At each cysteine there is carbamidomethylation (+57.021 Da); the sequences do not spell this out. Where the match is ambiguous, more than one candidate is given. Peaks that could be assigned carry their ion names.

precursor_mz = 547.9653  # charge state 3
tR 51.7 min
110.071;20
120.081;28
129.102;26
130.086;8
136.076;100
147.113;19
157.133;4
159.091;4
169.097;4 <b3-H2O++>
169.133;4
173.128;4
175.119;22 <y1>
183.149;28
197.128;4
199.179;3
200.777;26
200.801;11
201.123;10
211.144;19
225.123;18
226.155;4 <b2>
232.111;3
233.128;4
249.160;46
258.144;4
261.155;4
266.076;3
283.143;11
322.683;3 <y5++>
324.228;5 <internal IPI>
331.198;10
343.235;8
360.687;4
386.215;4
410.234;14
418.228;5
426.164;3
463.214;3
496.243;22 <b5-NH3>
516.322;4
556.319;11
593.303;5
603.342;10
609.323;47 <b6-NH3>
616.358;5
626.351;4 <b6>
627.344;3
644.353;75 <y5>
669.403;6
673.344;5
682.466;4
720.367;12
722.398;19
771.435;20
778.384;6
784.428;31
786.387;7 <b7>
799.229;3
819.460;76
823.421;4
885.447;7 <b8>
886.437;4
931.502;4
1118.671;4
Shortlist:
- KPETGLCVIPICVR: highly likely, 90%
PTMs: only the fixed ones
Chemical formula: C71H124N20O20S2
Monoisotopic mass: 1640.8742 Da
Backbone bonds with an ion: 6 of 13
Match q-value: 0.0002
From protein: Fibrillin-2 (LOC100577456, A0A7M7MRJ5)
Residues: 73-86
Taxon: Apis mellifera
Neutral mass: 1640.874 Da
Residues whose order the peaks leave open: K1-P2, E3-L6, P10-V13

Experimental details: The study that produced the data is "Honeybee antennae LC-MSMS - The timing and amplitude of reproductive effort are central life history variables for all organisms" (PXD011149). The analysed material came from Apis mellifera. Digested with trypsin. The instrument in this experiment was Q Exactive.